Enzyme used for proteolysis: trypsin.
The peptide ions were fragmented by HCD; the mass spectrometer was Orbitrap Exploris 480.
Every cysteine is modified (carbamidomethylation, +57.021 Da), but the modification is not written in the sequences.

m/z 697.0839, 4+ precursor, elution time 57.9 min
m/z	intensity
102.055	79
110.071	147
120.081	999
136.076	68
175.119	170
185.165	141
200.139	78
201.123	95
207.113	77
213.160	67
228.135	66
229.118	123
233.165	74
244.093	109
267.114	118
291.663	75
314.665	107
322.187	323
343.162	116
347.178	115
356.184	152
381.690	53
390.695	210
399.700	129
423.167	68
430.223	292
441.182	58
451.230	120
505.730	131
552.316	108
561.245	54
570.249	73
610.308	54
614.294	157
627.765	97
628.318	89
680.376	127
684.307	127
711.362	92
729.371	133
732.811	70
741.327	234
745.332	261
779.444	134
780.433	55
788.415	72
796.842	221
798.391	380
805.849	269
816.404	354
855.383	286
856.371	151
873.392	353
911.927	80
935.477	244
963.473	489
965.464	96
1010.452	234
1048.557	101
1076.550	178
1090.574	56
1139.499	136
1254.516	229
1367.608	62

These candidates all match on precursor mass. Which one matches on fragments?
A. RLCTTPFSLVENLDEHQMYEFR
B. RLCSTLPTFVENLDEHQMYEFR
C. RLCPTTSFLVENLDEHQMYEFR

C: RLCPTTSFLVENLDEHQMYEFR.

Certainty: near certain
Peak identities: E immonium = 102.055, H immonium = 110.071, F immonium = 120.081, Y immonium = 136.076, y1 = 175.119, internal LV-CO = 185.165, internal NL-CO = 200.139, internal VE-CO = 201.123, internal LV = 213.160, internal NL = 228.135, internal VE = 229.118, internal EN = 244.093, b5^2 = 314.665, y2 = 322.187, internal VEN = 343.162, b6-H2O^2 = 356.184, b7-H2O^2 = 399.700, internal QMY = 423.167, b3 = 430.223, y3 = 451.230, y7^2 = 505.730, y8-H2O^2 = 561.245, y8^2 = 570.249, b5-H2O = 610.308, y4 = 614.294, y9^2 = 627.765, b5 = 628.318, y10^2 = 684.307, b6-H2O = 711.362, b6 = 729.371, y11-NH3^2 = 732.811, y11^2 = 741.327, y5 = 745.332, y12-H2O^2 = 796.842, b7-H2O = 798.391, y12^2 = 805.849, b7 = 816.404, y13^2 = 855.383, y6-NH3 = 856.371, y6 = 873.392, y14^2 = 911.927, a8 = 935.477, b8 = 963.473, y7 = 1010.452, a9 = 1048.557, b9 = 1076.550, y8 = 1139.499, y9 = 1254.516, y10 = 1367.608